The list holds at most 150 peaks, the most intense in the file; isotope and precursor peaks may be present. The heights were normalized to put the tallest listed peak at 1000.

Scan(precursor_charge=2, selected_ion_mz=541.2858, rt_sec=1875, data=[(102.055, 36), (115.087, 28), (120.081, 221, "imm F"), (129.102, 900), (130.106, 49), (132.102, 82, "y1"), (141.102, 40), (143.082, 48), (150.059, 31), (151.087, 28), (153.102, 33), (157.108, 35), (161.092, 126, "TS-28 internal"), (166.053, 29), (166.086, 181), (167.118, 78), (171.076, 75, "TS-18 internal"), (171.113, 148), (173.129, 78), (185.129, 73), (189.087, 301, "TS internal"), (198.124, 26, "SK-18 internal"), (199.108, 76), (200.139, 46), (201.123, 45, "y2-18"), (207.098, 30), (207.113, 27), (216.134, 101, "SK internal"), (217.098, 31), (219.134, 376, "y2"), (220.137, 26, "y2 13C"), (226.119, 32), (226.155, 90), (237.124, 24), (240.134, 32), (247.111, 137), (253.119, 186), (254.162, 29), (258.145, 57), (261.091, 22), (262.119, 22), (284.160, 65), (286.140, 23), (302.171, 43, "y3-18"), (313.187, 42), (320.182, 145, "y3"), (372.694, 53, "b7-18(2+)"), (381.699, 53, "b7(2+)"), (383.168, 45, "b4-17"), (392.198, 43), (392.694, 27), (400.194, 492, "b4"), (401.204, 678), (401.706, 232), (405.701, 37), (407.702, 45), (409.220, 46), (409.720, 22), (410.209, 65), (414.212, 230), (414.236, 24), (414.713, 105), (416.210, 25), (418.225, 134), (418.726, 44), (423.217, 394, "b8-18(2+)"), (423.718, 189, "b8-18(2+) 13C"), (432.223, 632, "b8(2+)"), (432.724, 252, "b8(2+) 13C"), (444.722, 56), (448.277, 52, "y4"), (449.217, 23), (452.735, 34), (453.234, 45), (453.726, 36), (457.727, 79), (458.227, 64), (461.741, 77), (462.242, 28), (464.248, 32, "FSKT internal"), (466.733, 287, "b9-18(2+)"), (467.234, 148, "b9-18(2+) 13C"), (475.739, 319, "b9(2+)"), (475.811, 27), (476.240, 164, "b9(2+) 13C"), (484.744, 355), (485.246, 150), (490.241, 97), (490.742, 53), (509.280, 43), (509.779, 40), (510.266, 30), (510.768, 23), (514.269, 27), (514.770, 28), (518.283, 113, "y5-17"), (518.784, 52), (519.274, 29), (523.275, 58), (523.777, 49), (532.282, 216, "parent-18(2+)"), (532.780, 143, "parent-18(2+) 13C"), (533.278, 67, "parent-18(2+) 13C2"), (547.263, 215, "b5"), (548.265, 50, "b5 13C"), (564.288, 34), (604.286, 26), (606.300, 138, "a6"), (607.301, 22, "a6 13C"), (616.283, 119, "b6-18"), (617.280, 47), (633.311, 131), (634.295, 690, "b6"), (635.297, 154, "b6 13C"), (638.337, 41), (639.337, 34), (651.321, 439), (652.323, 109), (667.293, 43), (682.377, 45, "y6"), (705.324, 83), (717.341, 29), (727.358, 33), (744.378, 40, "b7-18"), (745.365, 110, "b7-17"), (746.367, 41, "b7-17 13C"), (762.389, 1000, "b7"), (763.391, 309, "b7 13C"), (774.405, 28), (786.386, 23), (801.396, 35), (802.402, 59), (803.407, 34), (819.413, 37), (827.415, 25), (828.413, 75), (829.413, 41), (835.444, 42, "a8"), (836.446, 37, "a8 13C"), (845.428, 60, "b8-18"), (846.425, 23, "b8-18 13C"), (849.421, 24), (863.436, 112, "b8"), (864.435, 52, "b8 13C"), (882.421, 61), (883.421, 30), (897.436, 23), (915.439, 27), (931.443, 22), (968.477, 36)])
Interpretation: RAGDFSKTSL
Certainty: 99%
Could also be: none found
Modified residues: none | Calculated mass: 1080.5564 Da | Precursor error: +0.6 ppm | Bond coverage: 6 of 9 | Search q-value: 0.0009
Probable co-eluting peptide: TPSKPTSESF, 2+, precursor 540.76. Ions: y1 166.086, b2 199.108, y2 253.119, b3 286.140, b4 414.236, y6 667.293, b8 828.413, y8 882.421, b9 915.439

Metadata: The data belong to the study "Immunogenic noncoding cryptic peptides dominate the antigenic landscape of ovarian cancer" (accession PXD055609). Taxonomy: Homo sapiens. Sample details: clinical group: metastatic ovarian cancer; extract: HLA class I immunopeptidome. Digestion: none; peptides measured without protease treatment. Mass spectrometer Orbitrap Eclipse, fragmentation HCD.